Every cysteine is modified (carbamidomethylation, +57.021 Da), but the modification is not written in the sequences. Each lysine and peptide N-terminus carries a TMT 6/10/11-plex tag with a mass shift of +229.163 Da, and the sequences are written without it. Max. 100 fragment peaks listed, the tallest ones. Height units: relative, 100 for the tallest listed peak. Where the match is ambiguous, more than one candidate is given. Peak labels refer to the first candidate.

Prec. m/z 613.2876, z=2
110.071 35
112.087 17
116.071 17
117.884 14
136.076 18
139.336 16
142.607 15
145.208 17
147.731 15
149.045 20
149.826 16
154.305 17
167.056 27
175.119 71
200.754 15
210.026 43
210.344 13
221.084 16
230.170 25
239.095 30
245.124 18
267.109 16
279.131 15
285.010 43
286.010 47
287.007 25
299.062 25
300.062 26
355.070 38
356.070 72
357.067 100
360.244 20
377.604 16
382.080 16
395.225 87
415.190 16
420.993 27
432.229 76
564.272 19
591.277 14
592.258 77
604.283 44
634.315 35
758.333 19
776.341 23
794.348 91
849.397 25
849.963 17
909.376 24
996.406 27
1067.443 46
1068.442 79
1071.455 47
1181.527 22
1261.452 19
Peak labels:
794.348: y7
592.258: b3
432.229: b2
175.119: y1
604.283: parent-H2O(2+)
634.315: y6
230.170: cleaved tag
909.376: y8
776.341: b5
564.272: a3
758.333: b5-H2O
245.124: y2-NH3
112.087: immonium R-NH3
Match: SDCPSTSSR, probability 99%
Mods: only the fixed ones
Molecular formula: C44[13C]4H81N14[15N]O20S
Precursor mass error: -0.1 ppm
Source protein: Pro-epidermal growth factor (Egf, P01132)
Order not shown by the fragments: P4-S5, T6-S8

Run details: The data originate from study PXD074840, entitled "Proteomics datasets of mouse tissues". The sample material stems from Mus musculus. Sample conditions: strain: C57BL/6N; sex: male and female mixed in TMT set. Protein digestion was performed with trypsin. How were the spectra acquired? On Orbitrap Exploris 240, using HCD.